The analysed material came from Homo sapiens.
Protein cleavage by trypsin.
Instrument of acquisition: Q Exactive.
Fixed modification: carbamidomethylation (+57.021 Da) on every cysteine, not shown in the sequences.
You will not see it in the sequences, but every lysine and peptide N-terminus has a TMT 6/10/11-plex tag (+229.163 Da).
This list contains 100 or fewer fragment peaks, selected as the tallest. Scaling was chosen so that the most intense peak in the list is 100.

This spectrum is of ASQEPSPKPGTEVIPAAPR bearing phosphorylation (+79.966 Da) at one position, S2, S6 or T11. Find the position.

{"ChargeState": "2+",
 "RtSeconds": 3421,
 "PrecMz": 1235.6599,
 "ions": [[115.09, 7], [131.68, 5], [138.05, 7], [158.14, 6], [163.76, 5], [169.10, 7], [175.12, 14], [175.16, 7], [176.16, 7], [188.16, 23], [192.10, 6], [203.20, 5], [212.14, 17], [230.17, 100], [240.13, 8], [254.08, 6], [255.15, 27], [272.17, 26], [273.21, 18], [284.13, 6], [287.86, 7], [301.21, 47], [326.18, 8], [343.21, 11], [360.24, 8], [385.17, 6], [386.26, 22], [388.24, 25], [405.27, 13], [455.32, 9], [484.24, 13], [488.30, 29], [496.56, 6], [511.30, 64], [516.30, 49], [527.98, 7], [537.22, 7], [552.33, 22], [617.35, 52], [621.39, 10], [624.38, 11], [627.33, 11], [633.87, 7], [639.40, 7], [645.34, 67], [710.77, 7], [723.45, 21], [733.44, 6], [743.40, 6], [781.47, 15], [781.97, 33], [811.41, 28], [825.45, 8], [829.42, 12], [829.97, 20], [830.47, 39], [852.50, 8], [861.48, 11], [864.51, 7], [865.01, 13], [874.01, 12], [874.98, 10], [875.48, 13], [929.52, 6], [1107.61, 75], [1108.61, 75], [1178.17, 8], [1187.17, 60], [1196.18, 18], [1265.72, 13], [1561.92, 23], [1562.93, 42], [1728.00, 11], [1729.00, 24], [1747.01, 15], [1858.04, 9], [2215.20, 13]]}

S6 is the site: ASQEPS(ph)PKPGTEVIPAAPR. Judged by b2 at 388.24, b3 at 516.30 and b4 at 645.34, the fit is to S6 and not to S2. Evidence: y13^2 at 781.47, y11 at 1107.61 and y13 at 1561.92. Fits S6. Does not fit T11.

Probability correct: 0.99
Annotated peaks: 230.17 -> whole tag; 1108.61 -> y11 M+1; 1107.61 -> y11; 645.34 -> b4; 511.30 -> y5; 617.35 -> a4; 516.30 -> b3; 301.21 -> b1; 1562.93 -> y13 M+1; 488.30 -> a3; 811.41 -> b6-98; 255.15 -> y2-17; 272.17 -> y2; 388.24 -> b2; 1561.92 -> y13; 723.45 -> y7; 273.21 -> a1; 781.47 -> y13^2; 175.12 -> y1; 875.48 -> b13-98^2 M+1; 1265.72 -> b8-98; 484.24 -> int PGTEV; 865.01 -> y15-98^2 M+1; 627.33 -> b4-18; 343.21 -> y3; 1728.00 -> y15-98; 624.38 -> y6; 874.98 -> b13-98^2; 455.32 -> int PK; 360.24 -> a2; 825.45 -> b12-98^2; 326.18 -> y3-17; 240.13 -> int PAA; 852.50 -> y8; 169.10 -> int PA; 864.51 -> y15-98^2; 385.17 -> int PGTE